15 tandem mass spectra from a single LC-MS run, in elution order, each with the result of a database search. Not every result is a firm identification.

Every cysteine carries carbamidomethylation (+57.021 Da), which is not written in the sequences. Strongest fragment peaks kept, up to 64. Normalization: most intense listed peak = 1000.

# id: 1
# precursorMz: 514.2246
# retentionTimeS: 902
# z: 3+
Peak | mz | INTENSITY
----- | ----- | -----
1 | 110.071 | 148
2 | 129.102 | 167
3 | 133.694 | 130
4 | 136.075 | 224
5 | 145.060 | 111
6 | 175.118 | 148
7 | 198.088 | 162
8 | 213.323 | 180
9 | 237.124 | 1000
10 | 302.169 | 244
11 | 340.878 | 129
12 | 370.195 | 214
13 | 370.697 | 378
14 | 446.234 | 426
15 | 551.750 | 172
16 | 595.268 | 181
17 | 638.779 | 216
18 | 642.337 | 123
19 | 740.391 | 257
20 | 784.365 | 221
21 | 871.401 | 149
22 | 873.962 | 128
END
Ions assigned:
m/z 110.071: imm H
m/z 136.075: imm Y
m/z 145.060: internal SG
m/z 175.118: y1
m/z 237.124: a2
m/z 446.234: y4
m/z 551.750: y12++
m/z 595.268: y13++
m/z 638.779: y14++
m/z 784.365: y8
m/z 871.401: y9
Sequence: TYSSSGSSGGSHPSSR
Match probability: 0.90
Runners-up: nothing close
Matched intensity: 59%
Precursor neutral mass: 1539.652 Da

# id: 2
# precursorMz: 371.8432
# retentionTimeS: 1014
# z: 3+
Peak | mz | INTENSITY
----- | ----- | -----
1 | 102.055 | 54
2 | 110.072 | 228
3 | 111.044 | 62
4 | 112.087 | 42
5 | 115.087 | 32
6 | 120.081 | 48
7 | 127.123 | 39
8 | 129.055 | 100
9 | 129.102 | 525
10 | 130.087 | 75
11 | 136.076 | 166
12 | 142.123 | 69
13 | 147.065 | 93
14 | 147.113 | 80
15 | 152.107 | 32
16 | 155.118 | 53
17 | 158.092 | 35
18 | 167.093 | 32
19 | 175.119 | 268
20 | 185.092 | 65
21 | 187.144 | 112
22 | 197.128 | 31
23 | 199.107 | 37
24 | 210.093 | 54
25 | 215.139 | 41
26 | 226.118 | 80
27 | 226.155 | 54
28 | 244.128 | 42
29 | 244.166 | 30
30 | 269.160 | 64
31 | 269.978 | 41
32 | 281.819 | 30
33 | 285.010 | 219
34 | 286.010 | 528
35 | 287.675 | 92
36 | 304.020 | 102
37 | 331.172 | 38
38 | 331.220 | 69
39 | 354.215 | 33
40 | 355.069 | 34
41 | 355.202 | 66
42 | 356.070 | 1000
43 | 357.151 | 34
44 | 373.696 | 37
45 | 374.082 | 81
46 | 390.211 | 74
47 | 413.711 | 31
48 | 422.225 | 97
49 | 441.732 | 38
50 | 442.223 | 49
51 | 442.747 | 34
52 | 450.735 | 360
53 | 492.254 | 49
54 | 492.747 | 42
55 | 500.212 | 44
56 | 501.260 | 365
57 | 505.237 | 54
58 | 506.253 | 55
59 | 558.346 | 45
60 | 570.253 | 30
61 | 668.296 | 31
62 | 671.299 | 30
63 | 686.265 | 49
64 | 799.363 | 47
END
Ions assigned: nothing assigned
Sequence: no confident match
Precursor neutral mass: 1112.508 Da

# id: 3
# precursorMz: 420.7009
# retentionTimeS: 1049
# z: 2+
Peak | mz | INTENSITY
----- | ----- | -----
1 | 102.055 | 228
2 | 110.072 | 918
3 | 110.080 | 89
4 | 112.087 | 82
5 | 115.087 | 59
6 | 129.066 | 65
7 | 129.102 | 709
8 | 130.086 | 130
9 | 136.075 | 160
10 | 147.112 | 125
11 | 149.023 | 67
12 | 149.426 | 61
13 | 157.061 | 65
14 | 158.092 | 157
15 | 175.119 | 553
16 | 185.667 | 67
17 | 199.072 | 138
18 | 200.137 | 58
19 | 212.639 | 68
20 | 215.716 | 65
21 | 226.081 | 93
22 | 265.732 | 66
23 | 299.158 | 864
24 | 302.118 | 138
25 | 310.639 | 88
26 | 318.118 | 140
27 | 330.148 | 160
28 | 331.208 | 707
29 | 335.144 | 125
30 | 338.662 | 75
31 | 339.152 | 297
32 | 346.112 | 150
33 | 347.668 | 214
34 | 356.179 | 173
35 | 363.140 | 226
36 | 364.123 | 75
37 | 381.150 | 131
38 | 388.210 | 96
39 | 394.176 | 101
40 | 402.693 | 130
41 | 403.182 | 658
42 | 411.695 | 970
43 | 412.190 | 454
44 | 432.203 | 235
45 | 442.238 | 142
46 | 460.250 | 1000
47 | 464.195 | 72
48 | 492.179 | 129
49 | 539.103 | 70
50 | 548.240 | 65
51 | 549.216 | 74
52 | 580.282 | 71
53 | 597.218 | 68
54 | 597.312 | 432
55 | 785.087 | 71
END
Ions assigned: nothing assigned
Sequence: unidentified
Precursor neutral mass: 839.387 Da

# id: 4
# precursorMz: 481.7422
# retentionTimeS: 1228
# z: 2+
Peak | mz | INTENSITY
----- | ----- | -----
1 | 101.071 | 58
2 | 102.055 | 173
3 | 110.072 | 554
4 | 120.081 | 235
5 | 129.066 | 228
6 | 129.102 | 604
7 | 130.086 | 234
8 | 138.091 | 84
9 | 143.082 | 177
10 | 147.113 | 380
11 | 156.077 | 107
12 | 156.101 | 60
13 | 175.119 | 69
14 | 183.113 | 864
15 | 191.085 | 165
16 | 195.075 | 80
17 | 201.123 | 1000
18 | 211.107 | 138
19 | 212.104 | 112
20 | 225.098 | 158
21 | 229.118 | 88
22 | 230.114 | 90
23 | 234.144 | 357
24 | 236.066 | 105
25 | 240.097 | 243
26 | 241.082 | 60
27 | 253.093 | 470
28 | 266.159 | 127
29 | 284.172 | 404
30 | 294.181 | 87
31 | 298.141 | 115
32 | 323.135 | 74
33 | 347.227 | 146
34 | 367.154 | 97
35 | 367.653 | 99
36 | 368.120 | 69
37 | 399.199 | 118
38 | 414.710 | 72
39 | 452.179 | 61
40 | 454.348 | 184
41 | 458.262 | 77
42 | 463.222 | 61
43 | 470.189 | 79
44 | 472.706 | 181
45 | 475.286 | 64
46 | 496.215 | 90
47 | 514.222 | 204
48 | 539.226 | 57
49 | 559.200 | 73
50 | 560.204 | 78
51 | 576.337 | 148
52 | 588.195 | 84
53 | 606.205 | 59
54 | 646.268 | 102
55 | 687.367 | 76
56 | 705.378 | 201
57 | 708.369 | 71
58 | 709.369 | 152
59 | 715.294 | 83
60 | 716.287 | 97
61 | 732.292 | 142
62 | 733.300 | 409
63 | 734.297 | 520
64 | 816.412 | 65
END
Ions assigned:
m/z 101.071: imm Q
m/z 102.055: a1
m/z 129.102: y1-H2O
m/z 130.086: y1-NH3
m/z 147.113: y1
m/z 230.114: a2
m/z 234.144: y2
m/z 240.097: b2-H2O
m/z 241.082: b2-NH3
m/z 347.227: y3
m/z 458.262: y4-NH3
m/z 470.189: b4-H2O
m/z 475.286: y4
m/z 576.337: y5
m/z 687.367: y6-H2O
m/z 705.378: y6
m/z 816.412: y7-NH3
Sequence: EQETQISK
Match probability: 0.99
Runners-up: nothing close
Matched intensity: 26%
Precursor neutral mass: 961.470 Da

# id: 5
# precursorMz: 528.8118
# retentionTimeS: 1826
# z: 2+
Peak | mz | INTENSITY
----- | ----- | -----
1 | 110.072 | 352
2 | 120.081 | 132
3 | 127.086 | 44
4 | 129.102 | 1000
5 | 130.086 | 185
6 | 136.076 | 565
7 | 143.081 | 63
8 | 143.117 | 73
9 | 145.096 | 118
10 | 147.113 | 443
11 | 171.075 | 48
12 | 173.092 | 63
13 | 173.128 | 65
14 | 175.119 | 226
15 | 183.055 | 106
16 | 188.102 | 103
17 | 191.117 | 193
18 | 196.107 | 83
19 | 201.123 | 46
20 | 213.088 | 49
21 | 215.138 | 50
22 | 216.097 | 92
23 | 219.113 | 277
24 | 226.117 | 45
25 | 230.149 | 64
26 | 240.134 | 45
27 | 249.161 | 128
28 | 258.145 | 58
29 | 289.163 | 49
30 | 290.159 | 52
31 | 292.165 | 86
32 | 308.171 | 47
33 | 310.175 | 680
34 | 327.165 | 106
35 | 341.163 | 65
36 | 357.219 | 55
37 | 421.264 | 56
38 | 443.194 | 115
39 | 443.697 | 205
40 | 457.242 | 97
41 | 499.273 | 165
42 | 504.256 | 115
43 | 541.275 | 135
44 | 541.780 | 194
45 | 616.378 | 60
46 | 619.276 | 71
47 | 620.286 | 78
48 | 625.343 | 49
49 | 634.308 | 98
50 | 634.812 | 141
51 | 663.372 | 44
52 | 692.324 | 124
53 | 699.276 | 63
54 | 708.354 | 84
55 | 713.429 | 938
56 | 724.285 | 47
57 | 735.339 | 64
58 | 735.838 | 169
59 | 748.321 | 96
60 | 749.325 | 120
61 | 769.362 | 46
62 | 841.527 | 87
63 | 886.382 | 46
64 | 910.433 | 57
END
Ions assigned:
m/z 175.119: y1
m/z 188.102: a2
m/z 216.097: b2
m/z 327.165: b3-NH3
m/z 357.219: y6++
m/z 421.264: y7++
m/z 616.378: y5
m/z 713.429: y6
m/z 841.527: y7
Sequence: NTKPLLQSR
Match probability: 0.55
Runners-up: something unlisted - 0.45
Precursor neutral mass: 1055.609 Da

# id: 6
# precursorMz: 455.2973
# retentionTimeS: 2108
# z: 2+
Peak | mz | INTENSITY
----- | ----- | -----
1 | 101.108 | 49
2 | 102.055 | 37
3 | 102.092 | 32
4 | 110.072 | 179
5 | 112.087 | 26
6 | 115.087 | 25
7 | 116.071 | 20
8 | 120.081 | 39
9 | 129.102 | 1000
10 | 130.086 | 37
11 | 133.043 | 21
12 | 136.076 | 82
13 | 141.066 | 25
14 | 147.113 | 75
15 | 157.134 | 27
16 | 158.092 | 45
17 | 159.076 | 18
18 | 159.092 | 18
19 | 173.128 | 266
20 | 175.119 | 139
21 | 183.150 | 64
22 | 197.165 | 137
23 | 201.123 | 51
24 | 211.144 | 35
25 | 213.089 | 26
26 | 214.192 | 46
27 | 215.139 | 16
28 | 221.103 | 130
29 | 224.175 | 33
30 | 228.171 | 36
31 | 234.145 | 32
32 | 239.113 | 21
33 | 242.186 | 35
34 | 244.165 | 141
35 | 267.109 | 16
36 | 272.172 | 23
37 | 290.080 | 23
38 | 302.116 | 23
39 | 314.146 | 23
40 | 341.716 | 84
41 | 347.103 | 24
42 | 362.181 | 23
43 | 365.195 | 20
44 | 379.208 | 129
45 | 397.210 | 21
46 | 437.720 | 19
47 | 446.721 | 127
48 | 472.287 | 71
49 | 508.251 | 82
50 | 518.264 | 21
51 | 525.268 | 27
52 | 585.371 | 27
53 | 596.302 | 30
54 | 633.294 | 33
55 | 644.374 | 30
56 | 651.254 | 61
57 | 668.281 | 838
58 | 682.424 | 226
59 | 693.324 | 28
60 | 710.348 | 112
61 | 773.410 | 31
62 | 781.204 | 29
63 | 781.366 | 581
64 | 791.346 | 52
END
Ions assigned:
m/z 101.108: imm K
m/z 112.087: imm R-NH3
m/z 158.092: y1-NH3
m/z 175.119: y1
m/z 211.144: b2-NH3
m/z 228.171: b2
m/z 272.172: y2
m/z 341.716: y6++
m/z 472.287: y4
m/z 585.371: y5
m/z 682.424: y6
Sequence: VKPIVTPR
Match probability: 0.75
Runners-up: something unlisted - 0.25
Precursor neutral mass: 908.580 Da
Looks chimeric with: KICEGFR (2+), giving b2 242.186, y3 379.208, y4 508.251, y5 668.281, y6 781.366

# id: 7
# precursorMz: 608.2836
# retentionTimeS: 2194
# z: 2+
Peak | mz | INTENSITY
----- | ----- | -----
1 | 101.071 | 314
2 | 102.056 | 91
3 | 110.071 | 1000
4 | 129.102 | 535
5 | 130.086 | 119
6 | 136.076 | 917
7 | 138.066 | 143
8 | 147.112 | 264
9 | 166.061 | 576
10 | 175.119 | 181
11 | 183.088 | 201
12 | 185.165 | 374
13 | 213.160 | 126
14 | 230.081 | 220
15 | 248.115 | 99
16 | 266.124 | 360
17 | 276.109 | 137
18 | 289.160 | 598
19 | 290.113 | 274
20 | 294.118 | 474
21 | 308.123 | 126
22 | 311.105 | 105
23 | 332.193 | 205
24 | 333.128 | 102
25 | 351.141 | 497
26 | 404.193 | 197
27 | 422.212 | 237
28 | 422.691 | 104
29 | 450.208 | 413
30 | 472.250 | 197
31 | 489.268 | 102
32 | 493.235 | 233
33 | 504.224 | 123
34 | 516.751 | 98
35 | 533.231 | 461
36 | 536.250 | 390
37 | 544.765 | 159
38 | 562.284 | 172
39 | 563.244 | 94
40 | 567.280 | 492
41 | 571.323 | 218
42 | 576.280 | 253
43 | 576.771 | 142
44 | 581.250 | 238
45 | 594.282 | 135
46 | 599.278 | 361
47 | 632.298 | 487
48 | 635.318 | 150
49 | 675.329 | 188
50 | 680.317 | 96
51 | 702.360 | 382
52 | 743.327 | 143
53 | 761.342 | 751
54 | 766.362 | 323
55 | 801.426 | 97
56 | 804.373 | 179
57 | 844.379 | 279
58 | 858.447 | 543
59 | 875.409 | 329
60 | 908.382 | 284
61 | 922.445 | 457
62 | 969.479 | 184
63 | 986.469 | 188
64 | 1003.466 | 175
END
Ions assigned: nothing assigned
Sequence: not identified
Precursor neutral mass: 1214.553 Da
Seems to contain ions of: IVQAEGEAEAAK (2+), giving y1 147.112, b2 213.160, y5 489.268, y7 675.329, y8 804.373, y9 875.409, y10 1003.466

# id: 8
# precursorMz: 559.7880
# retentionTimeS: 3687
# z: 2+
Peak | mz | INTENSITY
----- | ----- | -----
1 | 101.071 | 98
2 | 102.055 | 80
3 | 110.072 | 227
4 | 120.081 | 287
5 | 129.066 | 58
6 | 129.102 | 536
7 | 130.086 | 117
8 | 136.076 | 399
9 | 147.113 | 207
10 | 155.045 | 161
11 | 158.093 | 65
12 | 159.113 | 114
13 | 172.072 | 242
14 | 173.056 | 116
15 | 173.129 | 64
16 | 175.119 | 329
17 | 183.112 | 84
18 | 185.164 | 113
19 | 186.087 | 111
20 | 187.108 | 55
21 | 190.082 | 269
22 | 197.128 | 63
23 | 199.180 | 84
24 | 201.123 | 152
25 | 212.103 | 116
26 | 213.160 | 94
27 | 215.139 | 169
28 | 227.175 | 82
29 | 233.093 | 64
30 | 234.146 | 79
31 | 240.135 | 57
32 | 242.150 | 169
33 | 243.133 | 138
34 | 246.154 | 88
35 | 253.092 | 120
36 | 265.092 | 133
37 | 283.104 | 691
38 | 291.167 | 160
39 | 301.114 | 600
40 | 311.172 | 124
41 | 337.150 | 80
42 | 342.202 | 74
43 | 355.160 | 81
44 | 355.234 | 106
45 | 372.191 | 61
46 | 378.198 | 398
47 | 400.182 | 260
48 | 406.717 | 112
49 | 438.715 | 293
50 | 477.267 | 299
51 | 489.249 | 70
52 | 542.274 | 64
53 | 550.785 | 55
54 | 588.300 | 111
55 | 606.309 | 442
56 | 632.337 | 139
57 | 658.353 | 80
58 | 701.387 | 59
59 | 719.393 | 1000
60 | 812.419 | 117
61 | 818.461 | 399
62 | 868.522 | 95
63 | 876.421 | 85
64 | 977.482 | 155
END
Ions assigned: nothing assigned
Sequence: none found
Precursor neutral mass: 1117.561 Da

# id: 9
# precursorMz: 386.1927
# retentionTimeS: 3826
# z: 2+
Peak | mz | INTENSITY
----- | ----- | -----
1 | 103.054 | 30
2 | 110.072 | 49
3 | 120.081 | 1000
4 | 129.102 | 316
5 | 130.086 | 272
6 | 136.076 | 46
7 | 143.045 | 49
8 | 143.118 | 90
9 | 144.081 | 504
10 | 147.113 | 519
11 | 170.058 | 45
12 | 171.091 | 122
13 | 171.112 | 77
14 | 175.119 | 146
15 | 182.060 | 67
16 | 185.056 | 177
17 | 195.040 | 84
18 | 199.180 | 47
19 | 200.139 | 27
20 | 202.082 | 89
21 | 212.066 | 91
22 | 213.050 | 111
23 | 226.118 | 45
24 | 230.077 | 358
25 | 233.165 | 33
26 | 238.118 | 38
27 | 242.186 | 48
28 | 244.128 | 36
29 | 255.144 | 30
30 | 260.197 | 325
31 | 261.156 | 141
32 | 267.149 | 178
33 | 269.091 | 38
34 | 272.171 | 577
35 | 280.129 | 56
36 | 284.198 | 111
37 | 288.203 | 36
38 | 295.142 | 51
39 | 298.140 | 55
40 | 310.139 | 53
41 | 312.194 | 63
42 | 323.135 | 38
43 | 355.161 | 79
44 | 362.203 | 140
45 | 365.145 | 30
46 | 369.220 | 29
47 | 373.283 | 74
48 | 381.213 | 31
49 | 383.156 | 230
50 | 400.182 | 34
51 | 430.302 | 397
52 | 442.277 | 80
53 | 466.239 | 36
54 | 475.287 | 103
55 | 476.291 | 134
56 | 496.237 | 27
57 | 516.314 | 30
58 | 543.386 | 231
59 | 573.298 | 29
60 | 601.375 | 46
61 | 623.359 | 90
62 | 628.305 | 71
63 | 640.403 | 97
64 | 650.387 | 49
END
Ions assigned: nothing assigned
Sequence: unassigned
Precursor neutral mass: 770.371 Da

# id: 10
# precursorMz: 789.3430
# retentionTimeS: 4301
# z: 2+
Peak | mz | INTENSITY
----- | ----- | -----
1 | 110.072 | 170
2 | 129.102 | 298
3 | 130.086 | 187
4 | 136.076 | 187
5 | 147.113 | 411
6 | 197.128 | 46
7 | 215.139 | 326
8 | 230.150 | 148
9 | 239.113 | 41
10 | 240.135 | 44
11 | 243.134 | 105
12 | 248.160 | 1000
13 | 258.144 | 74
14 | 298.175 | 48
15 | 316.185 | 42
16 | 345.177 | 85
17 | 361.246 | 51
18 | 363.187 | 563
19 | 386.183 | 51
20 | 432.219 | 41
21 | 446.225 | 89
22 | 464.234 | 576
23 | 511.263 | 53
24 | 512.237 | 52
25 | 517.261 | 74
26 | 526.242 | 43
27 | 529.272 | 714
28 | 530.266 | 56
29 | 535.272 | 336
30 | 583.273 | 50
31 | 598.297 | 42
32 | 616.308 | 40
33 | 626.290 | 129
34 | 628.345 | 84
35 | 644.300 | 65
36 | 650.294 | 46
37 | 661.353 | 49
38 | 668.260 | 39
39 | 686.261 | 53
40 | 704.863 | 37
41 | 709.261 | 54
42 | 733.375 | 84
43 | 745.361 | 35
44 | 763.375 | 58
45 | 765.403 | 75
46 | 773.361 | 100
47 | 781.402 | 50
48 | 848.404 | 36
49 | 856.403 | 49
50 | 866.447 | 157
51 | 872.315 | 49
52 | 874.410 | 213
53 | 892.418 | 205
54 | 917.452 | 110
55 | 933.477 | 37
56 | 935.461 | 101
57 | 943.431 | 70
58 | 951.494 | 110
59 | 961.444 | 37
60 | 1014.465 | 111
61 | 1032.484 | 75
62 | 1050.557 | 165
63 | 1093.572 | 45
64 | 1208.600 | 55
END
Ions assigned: nothing assigned
Sequence: no confident match
Precursor neutral mass: 1576.671 Da
Seems to contain ions of: IGSLDNITHVPGGGNK (2+), giving y1 147.113, b3 258.144, y5 432.219, y6 529.272, y7 628.345, y8 765.403, y9 866.447, b9 951.494, b10 1050.557, y11 1093.572, y12 1208.600

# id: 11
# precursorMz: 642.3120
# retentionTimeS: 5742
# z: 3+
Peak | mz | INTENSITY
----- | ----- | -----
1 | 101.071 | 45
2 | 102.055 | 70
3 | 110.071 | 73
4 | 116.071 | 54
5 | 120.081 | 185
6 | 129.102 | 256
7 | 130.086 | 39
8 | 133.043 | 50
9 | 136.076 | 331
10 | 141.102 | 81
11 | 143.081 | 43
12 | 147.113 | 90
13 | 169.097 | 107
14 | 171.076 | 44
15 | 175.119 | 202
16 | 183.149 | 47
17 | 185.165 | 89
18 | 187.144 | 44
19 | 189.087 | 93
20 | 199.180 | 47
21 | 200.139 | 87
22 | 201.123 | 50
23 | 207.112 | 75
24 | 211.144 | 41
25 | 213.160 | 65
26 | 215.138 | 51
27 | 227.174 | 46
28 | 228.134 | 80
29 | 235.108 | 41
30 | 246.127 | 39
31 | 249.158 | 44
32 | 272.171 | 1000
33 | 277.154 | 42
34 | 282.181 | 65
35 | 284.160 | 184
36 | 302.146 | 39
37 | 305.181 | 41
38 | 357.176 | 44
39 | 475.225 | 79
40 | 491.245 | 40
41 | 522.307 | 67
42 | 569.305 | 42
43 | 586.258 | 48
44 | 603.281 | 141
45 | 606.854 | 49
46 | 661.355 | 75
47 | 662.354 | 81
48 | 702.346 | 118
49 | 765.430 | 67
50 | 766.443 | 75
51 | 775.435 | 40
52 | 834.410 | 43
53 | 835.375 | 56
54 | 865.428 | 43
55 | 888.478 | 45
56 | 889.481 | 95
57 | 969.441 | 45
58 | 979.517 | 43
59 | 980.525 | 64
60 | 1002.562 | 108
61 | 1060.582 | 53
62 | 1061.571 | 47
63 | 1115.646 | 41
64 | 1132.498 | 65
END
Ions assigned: nothing assigned
Sequence: none found
Precursor neutral mass: 1923.914 Da

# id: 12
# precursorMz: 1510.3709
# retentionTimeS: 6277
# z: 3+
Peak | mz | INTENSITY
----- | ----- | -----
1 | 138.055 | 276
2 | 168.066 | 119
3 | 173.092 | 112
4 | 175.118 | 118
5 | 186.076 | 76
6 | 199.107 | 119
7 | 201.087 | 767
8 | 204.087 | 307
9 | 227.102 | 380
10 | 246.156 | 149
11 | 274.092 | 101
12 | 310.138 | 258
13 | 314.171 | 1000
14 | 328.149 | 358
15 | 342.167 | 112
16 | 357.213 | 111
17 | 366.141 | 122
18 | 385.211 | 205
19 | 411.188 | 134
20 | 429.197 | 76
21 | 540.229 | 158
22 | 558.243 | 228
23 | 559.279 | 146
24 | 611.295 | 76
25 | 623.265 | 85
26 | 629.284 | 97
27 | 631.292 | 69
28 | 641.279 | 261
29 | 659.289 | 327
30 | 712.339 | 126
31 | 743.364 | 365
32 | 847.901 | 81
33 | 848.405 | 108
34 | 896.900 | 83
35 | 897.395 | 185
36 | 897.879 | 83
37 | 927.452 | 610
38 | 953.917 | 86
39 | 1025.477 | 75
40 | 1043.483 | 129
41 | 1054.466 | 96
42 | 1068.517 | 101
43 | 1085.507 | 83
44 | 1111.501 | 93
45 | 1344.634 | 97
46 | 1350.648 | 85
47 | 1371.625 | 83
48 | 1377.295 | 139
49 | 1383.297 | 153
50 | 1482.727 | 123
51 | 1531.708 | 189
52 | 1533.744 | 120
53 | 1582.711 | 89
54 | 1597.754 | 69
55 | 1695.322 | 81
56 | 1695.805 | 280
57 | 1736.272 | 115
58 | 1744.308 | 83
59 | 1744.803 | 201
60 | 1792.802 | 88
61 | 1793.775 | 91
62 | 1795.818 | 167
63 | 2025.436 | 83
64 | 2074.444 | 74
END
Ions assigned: nothing assigned
Sequence: no confident match
Precursor neutral mass: 4528.091 Da

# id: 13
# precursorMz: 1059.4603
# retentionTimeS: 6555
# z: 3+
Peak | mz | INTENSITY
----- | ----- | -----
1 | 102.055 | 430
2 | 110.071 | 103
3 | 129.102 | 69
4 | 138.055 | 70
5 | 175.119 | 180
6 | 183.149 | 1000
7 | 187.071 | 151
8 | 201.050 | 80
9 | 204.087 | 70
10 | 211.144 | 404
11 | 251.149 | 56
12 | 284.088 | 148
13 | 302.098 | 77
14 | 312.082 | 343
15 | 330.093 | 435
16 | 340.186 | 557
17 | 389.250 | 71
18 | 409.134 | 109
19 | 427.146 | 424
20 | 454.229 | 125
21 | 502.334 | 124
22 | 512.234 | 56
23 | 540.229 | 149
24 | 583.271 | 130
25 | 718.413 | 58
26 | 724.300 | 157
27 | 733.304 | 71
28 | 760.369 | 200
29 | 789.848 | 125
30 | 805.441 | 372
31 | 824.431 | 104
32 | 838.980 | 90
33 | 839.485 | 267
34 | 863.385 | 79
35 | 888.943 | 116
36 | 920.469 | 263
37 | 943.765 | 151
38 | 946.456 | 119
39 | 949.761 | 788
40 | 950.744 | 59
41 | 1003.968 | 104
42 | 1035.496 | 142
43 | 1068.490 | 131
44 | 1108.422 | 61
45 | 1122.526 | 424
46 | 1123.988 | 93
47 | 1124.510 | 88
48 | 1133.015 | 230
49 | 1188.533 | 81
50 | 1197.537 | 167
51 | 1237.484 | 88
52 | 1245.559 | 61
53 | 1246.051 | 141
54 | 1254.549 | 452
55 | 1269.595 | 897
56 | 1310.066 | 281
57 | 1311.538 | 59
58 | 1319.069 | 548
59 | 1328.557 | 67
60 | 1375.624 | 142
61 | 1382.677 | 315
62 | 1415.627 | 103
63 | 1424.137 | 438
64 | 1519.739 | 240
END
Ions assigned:
m/z 102.055: imm E
m/z 110.071: imm H
m/z 175.119: y1
m/z 760.369: b13++
m/z 1068.490: b9
m/z 1197.537: b10
m/z 1237.484: b21++
m/z 1254.549: b11
m/z 1328.557: y23-NH3++
Sequence: SYPREYGSQEGKHEYDDSSEEQSAEIR
Match probability: 0.60
Runners-up: something unlisted - 0.40
Precursor neutral mass: 3175.359 Da

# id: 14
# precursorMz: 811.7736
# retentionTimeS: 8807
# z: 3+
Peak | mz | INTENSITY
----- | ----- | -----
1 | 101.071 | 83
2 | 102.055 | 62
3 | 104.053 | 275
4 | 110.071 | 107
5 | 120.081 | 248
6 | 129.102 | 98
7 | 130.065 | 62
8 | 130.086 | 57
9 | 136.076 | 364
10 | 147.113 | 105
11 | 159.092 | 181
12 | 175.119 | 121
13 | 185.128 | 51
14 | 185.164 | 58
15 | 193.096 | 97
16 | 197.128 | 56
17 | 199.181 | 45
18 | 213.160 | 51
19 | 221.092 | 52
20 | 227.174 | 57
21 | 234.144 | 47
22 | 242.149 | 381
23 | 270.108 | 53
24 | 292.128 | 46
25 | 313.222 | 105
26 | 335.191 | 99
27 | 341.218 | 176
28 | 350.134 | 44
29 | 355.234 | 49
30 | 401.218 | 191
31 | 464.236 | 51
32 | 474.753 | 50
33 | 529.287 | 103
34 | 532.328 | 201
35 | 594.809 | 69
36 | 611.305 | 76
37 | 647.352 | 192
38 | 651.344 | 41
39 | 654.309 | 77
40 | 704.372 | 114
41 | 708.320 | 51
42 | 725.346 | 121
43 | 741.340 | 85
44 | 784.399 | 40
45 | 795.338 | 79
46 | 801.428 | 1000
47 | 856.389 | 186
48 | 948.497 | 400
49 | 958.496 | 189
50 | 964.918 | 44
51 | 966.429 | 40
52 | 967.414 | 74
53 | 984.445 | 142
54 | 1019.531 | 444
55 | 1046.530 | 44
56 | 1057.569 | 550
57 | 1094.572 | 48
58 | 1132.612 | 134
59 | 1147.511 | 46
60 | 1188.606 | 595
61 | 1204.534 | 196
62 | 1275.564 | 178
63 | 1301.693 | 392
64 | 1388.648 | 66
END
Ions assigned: nothing assigned
Sequence: no reliable match
Precursor neutral mass: 2432.299 Da
Seems to contain ions of: GALVLGYEGWLAGYQMNFETSK (3+), giving y1 147.113, y2 234.144, b3 242.149, y3 335.191, b4 341.218, y4 464.236, y5 611.305, y6 725.346, y7 856.389, y8 984.445, b10 1046.530, y9 1147.511, y10 1204.534, y11 1275.564, y12 1388.648

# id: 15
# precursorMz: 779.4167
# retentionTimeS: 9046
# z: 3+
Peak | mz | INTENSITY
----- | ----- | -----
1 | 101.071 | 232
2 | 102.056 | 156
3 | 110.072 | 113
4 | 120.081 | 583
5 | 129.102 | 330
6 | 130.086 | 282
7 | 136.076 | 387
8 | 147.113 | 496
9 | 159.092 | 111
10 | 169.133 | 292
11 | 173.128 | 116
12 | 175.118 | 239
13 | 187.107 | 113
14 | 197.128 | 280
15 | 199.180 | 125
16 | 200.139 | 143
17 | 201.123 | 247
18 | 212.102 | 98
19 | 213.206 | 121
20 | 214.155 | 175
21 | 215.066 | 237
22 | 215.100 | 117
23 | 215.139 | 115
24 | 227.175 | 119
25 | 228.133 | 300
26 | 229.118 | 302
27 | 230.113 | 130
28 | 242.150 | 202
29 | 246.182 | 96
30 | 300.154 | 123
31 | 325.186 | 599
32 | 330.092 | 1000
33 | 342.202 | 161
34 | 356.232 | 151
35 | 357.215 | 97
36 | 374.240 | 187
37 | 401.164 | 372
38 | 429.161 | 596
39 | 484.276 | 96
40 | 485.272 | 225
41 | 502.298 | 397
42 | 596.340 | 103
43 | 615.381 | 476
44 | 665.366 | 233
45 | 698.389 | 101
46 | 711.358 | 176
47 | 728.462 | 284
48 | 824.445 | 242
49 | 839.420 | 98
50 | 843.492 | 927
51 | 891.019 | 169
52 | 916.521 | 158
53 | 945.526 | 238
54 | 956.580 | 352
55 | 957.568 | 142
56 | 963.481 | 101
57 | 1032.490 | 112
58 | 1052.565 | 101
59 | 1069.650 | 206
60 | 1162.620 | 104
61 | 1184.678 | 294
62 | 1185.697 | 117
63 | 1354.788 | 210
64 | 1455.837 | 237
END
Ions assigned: nothing assigned
Sequence: unassigned
Precursor neutral mass: 2335.228 Da

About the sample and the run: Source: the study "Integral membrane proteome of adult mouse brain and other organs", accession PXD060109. Source organism: Mus musculus. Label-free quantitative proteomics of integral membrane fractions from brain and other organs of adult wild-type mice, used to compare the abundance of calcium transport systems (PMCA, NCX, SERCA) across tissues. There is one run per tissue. Sample details: genotype: wild type; material: forebrain; extract: integral membrane fraction (carbonate-extracted); time: adult. The proteins had been digested by trypsin.